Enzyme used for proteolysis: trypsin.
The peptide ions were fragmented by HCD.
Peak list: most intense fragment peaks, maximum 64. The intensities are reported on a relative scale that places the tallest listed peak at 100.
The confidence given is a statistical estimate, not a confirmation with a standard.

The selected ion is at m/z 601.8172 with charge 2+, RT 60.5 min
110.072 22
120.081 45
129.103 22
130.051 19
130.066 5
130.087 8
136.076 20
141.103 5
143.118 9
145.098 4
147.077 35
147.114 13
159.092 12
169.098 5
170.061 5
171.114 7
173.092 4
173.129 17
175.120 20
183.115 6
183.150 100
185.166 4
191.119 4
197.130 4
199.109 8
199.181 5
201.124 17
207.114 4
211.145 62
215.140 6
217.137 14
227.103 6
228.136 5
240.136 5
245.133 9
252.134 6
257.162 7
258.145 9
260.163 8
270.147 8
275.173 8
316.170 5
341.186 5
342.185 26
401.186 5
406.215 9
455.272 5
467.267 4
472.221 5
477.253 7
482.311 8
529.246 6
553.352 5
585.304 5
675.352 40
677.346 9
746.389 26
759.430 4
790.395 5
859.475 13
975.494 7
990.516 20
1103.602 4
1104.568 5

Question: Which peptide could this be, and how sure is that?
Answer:
1. PIM(ox)VAPTAMQK: very strong

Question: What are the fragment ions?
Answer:
y1: 147.114
y2: 275.173
y3: 406.215
y4: 477.253
y6: 675.352
y7: 746.389
b2: 211.145
y1-H2O: 129.103
y1-NH3: 130.087
y2-H2O: 257.162
y2-NH3: 258.145
a2: 183.150
internal-APT-H2O: 252.134
internal-APT: 270.147
internal-APTA: 341.186
internal-PTAM: 401.186
internal-PTAMQ: 529.246

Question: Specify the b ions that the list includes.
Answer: b2.

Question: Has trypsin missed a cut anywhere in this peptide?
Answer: There are none.

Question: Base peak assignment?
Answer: m/z 183.150 is a2: the first 2 residues (PI), charge 1+, minus CO.

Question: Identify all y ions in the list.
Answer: y1, y2, y3, y4, y6 and y7.